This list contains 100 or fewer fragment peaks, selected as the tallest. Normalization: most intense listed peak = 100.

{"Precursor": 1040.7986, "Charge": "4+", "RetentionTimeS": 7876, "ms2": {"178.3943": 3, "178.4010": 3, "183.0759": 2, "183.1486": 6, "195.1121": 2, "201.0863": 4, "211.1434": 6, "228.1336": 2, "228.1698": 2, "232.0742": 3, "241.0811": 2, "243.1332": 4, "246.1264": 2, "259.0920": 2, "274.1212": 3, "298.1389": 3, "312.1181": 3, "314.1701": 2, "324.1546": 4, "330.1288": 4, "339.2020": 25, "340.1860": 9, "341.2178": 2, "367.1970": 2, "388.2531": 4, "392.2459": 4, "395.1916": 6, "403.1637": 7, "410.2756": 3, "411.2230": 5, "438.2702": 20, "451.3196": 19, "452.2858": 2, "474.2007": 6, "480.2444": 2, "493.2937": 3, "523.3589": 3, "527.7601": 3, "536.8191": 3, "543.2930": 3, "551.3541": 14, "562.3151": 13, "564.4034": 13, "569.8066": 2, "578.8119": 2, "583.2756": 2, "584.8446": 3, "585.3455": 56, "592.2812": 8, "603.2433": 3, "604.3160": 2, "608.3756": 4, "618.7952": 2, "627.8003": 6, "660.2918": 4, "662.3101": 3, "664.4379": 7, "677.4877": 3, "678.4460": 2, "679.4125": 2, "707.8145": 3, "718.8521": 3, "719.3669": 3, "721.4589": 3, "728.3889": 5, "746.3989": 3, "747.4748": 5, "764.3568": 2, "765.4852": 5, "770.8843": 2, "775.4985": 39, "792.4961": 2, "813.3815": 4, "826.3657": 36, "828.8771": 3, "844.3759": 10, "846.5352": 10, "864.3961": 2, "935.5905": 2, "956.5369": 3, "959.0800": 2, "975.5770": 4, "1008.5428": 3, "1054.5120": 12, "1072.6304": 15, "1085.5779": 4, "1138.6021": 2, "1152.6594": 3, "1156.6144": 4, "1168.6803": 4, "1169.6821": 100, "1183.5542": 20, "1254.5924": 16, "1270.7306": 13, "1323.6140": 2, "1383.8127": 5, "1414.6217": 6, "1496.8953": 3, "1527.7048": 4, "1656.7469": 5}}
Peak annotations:
m/z 451.3196: y(1) +K(tmtpro)
m/z 564.4034: y(2) +L
m/z 678.4460: y(3) +N
m/z 775.4985: y(4) +P
m/z 388.2531: y(4)^2+
m/z 846.5352: y(5) +A
m/z 975.5770: y(6) +E
m/z 1072.6304: y(7) +P
m/z 536.8191: y(7)^2+
m/z 1169.6821: y(8) +P
m/z 585.3455: y(8)^2+
m/z 1270.7306: y(9) +T
m/z 1383.8127: y(10) +L
m/z 1496.8953: y(11) +I
m/z 392.2459: b(1) +(tmtpro)-S
m/z 493.2937: b(2) +T
m/z 660.2918: b(3) +S(ph)
m/z 844.3759: b(5) +PS
m/z 1054.5120: b(7) +PL
m/z 1183.5542: b(8) +E
m/z 1254.5924: b(9) +A
m/z 1414.6217: b(10) +C(cam)
m/z 1527.7048: b(11) +L
m/z 1656.7469: b(12) +E
m/z 959.0800: y(15)-NH3^2+
m/z 562.3151: b(3)-H3PO4
m/z 746.3989: b(5)-H3PO4
m/z 826.3657: b(5)-H2O
m/z 956.5369: b(7)-H3PO4
m/z 1085.5779: b(8)-H3PO4
m/z 1156.6144: b(9)-H3PO4
m/z 183.0759: internal EA-H2O
m/z 183.1486: internal PL-CO
m/z 195.1121: internal PP
m/z 201.0863: internal EA
m/z 211.1434: internal PL
m/z 228.1336: internal QV
m/z 232.0742: internal AC(cam)
m/z 241.0811: internal EE-H2O
m/z 243.1332: internal LE
m/z 246.1264: internal C(cam)L-CO
m/z 259.0920: internal EE
m/z 274.1212: internal C(cam)L
m/z 298.1389: internal PEA
m/z 312.1181: internal EAE-H2O
m/z 314.1701: internal LEA
m/z 324.1546: internal PPE
m/z 330.1288: internal EAE
m/z 339.2020: internal PLQ
m/z 340.1860: internal PLE
m/z 341.2178: internal LQV
m/z 395.1916: internal PPEA
m/z 403.1637: internal C(cam)LE
m/z 411.2230: internal PLEA
m/z 438.2702: internal PLQV
m/z 452.2858: internal LPLQ
m/z 474.2007: internal LEAC(cam)
m/z 551.3541: internal PLQVI
m/z 664.4379: internal PLQVIL
Possible identities:
- (tmtpro)-STS(ph)PSPLEAC(cam)LEAEEAGLPLQVILTPPEAPNLK(tmtpro) [confident, 98%]
Molecular formula: C169[13C]14H302N39[15N]4O61PS | Calculated mass: 4159.1661 Da | Precursor mass error: -0.2 ppm | Intensity explained: 83% | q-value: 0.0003 | Protein: ETS domain-containing protein Elk-1 (ELK1, P19419) | Order not shown by the fragments: P4-S5, P6-L7, A13-V22

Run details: The sample comes from Homo sapiens. Recorded for this sample: extract: phosphopeptide enrichment (Fe-NTA). The enzyme used for digestion was trypsin. The peptide ions were fragmented by HCD; the mass spectrometer was Orbitrap Fusion Lumos.